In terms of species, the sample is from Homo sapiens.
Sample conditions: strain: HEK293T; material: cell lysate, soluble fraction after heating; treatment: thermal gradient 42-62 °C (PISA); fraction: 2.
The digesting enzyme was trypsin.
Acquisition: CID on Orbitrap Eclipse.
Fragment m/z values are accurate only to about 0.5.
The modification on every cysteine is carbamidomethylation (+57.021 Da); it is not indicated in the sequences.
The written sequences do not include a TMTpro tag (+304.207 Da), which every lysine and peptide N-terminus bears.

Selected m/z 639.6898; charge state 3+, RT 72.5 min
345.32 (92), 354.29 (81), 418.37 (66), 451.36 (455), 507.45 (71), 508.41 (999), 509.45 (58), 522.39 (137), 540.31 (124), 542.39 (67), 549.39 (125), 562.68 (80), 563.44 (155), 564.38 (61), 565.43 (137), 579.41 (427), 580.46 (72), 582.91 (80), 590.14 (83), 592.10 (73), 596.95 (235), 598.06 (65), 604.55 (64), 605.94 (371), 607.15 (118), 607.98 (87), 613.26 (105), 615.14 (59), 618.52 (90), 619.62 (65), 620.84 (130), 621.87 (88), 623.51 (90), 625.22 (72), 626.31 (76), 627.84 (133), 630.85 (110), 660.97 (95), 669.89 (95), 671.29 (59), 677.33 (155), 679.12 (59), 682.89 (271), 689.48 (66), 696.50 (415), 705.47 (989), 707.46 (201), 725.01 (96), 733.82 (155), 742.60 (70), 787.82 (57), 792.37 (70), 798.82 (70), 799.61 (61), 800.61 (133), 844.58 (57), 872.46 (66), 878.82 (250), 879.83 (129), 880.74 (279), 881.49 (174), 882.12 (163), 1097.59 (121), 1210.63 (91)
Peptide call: LSSTW[Dioxidation]EGIQAGK, probability 0.65
Ions assigned: 354.29 y4++, 418.37 b1+, 451.36 y1+, 508.41 y2+, 509.45 y2+ iso1, 540.31 b7-H2O++, 549.39 b7++, 579.41 y3+, 580.46 y3+ iso1, 596.95 b8-H2O++, 605.94 b8++, 613.26 y8++, 660.97 b9-H2O++, 669.89 b9++, 689.48 y4-H2O+, 696.50 b10-H2O++, 705.47 b10++, 707.46 y4+, 725.01 b11-H2O++, 733.82 b11++, 1097.59 b7+, 1210.63 b8+